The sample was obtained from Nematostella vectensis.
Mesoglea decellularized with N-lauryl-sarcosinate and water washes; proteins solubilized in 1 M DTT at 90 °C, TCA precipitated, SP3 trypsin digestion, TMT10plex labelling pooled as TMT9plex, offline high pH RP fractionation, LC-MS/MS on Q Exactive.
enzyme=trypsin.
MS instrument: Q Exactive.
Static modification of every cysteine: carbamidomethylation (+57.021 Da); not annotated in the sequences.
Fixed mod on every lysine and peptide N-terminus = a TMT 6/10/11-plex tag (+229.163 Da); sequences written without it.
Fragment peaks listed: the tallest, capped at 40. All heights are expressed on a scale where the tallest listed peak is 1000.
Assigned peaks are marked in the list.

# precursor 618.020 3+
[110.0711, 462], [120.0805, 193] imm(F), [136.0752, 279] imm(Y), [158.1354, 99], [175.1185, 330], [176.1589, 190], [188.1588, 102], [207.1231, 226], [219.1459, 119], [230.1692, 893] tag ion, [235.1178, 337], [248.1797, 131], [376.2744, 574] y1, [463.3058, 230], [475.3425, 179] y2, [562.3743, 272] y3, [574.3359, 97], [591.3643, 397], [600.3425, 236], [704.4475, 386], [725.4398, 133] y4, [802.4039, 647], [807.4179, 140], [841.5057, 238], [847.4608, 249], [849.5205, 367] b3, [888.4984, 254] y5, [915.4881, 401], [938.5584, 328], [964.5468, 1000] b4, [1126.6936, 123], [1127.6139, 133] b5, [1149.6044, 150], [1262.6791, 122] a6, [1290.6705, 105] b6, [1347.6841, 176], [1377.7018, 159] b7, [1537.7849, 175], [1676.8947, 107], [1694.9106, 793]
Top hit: FKDDYYSVK (very strong, 99%)
Monoisotopic mass: 1851.0387 Da
Share of listed intensity explained: 40%
From protein: Uncharacterized protein (NEMVEDRAFT_v1g236578, A7RRT7)
Species: Nematostella vectensis
Precursor neutral mass: 1851.038 Da
Order not fixed by the main ion series: F1-D3